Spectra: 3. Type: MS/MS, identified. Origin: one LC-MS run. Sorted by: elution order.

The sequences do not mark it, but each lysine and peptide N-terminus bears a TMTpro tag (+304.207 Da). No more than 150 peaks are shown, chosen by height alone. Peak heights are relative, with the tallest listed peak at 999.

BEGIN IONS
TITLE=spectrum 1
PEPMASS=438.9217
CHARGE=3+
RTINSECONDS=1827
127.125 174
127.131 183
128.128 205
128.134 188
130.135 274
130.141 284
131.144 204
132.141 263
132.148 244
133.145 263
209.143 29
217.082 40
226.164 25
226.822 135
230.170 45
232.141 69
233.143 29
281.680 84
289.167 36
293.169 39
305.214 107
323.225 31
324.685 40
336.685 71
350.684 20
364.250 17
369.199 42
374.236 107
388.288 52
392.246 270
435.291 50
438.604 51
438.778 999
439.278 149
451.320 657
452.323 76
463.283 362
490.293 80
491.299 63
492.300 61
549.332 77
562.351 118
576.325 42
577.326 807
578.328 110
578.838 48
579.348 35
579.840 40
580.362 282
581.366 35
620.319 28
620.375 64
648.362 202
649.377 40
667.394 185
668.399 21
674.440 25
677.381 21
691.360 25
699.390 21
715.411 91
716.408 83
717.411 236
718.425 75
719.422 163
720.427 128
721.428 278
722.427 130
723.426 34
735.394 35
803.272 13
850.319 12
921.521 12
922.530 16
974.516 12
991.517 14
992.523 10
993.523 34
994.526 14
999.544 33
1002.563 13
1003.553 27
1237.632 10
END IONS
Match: SANASEK
Conf.: confident, 99%
Other candidates: -
Modifications: only the fixed ones
Cleavages seen: 6 of 6
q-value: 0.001
Taxon: Bdellovibrio bacteriovorus
Observed mass: 1313.743 Da
Ion assignments:
b3	577.326
y1	451.320
b2	463.283
tag reporter	130.141
y2	580.362
tag reporter	130.135
b1	392.246
tag reporter	132.141
tag reporter	133.145
tag reporter	132.148
tag reporter	128.128
tag reporter	131.144
b4	648.362
tag reporter	128.134
y3	667.394
tag reporter	127.131
tag reporter	127.125
y2-H2O	562.351
b3 M+1	578.328
whole tag	305.214
y2-H2O++	281.680
a3	549.332
y1 M+1	452.323
a2	435.291
y3-H2O	649.377
int. SE	217.082
y2 M+1	581.366
b5	735.394
y1++	226.164
y3 M+1	668.399
a1	364.250

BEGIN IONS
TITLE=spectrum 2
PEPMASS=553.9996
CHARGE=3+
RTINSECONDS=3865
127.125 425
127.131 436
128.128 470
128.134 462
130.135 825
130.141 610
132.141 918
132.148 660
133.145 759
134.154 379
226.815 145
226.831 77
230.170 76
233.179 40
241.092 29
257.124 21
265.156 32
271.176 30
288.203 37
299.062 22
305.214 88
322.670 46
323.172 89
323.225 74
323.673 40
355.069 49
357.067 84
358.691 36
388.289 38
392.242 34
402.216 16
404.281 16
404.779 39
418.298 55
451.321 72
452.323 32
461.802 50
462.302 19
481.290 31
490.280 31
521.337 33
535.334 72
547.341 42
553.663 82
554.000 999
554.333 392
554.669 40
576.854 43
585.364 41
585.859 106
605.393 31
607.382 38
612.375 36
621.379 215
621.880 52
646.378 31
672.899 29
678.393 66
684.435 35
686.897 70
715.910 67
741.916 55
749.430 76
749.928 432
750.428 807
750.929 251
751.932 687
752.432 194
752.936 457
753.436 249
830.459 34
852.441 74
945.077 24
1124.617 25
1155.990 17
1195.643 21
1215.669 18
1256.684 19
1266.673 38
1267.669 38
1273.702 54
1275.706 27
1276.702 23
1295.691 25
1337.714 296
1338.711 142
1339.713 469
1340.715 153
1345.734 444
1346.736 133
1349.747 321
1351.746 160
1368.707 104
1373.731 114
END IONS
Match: AKNFTAMLR
Conf.: probable, 90%
Other candidates: -
Modifications: only the fixed ones
Cleavages seen: 6 of 8
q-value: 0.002
Taxon: Bdellovibrio bacteriovorus
Observed mass: 1658.977 Da
Ion assignments:
parent+++	554.000
tag reporter	132.141
tag reporter	130.135
tag reporter	133.145
tag reporter	132.148
tag reporter	130.141
tag reporter	128.128
tag reporter	128.134
tag reporter	127.131
tag reporter	127.125
parent+++ M+1	554.333
tag reporter	134.154
b6++	621.379
b5++	585.859
whole tag	305.214
y7	852.441
b4++	535.334
b7++	686.897
b6++ M+1	621.880
b3++	461.802
b5-H2O++	576.854
parent+++ M+2	554.669
b2++	404.779
y2	288.203
b6-H2O++	612.375
y4	490.280
y2-NH3	271.176
b3++ M+1	462.302
y3-NH3	402.216

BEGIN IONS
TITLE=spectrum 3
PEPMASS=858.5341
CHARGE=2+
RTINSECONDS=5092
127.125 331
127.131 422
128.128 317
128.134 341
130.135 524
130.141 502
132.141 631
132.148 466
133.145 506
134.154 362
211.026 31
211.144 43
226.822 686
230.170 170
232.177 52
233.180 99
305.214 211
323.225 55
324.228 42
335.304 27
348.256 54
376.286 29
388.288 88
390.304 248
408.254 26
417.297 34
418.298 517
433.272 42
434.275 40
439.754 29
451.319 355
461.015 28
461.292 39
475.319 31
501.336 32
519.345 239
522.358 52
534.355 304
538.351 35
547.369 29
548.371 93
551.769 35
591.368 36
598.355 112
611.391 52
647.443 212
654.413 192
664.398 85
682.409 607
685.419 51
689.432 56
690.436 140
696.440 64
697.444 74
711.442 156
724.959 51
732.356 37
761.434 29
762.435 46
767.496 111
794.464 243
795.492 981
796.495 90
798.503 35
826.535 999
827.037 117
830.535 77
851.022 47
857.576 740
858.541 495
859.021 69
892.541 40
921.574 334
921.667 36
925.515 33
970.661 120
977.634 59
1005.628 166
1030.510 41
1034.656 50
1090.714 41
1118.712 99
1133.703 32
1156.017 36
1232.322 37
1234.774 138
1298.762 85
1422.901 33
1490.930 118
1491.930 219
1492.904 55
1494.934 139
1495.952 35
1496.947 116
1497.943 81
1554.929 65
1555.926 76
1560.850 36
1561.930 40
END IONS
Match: ITYLPIIM(ox)K
Conf.: confident, 99%
Other candidates: -
Modifications: oxidation on M8
Cleavages seen: 8 of 8
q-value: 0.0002
Taxon: Bdellovibrio bacteriovorus
Observed mass: 1715.054 Da
Ion assignments:
parent-CH4SO++	826.535
b4	795.492
y5-CH4SO	857.576
tag reporter	132.141
b3	682.409
tag reporter	130.135
b1	418.298
tag reporter	133.145
tag reporter	130.141
tag reporter	132.148
tag reporter	127.131
tag reporter	134.154
y1	451.319
tag reporter	128.134
y5	921.574
tag reporter	127.125
tag reporter	128.128
y2-CH4SO	534.355
a1	390.304
b2	519.345
y3-CH4SO	647.443
whole tag	305.214
a3	654.413
b6	1005.628
y3	711.442
y8-CH4SO	1234.774
y6-CH4SO	970.661
parent-CH4SO++ M+1	827.037
y2	598.355
a4	767.496
b7	1118.712
b4 M+1	796.495
y8	1298.762
b3-H2O	664.398
a6	977.634
y6	1034.656
int. LP	211.144
int. LPI	324.228
a7	1090.714
b5	892.541
y5++	461.292
b2-H2O	501.336

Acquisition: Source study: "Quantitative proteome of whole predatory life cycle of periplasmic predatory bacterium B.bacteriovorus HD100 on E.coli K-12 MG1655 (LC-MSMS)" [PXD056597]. organism=Bdellovibrio bacteriovorus HD100. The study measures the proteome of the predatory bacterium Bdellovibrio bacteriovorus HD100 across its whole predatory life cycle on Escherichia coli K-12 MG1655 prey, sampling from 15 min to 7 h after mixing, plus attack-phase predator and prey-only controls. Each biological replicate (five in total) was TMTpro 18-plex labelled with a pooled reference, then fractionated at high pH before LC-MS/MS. Conditions of this sample: strain: HD100 and K-12 MG1655; material: cell pellet; genotype: wild type; medium: Ca/HEPES buffer. Enzyme: trypsin. Instrument for these spectra: Orbitrap Fusion Lumos.